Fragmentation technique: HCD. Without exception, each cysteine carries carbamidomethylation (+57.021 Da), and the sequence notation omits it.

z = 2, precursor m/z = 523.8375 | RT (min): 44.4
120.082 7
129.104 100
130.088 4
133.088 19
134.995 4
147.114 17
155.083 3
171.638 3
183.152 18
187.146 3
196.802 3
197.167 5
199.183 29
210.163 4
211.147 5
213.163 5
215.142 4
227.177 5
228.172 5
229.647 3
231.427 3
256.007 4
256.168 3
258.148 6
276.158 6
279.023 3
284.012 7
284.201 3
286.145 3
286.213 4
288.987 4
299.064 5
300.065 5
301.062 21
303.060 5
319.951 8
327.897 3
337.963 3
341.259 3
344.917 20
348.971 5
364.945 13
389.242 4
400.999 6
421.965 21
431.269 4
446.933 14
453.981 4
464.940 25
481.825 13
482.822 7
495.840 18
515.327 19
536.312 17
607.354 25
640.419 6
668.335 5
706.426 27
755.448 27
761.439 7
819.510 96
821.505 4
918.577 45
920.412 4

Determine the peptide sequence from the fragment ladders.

At charge 2+, a precursor m/z of 523.8375 gives a neutral mass of 1045.660 Da.

y ladder, starting at 19.018 for water plus a proton, read from the C-terminus:
y1 147.114: +128.096 = K
y2 276.158: +129.044 = E
y3 389.242: +113.084 = L/I
y4 536.312: +147.070 = F
y5 607.354: +71.042 = A
y6 706.426: +99.072 = V
y7 819.510: +113.084 = L/I
y8 918.577: +99.067 = V
Subtract the last y ion from the whole peptide (MH+): 128.09 = K

b series, read from the N-terminus, beginning at a proton (1.007):
b2 228.172: +227.165 = possibly K + V
b3 341.259: +113.087 = L/I

Answer: the peptide is KVLVAFLEK, with calculated mass 1045.654 Da. The mass differences alone cannot distinguish L from I.

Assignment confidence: firm
Annotation: immonium F (120.082) | y1-H2O+ (129.104) | y1-NH3+ (130.088) | y1+ (147.114) | b2-H2O+ (210.163) | b2-NH3+ (211.147) | b2+ (228.172) | y2-H2O+ (258.148) | y2+ (276.158) | int. LVA (284.201) | b3+ (341.259) | y3+ (389.242) | int. LVAF (431.269) | parent-NH3++ (515.327) | y4+ (536.312) | y5+ (607.354) | b6-H2O+ (640.419) | y6+ (706.426) | y7+ (819.510) | y8+ (918.577)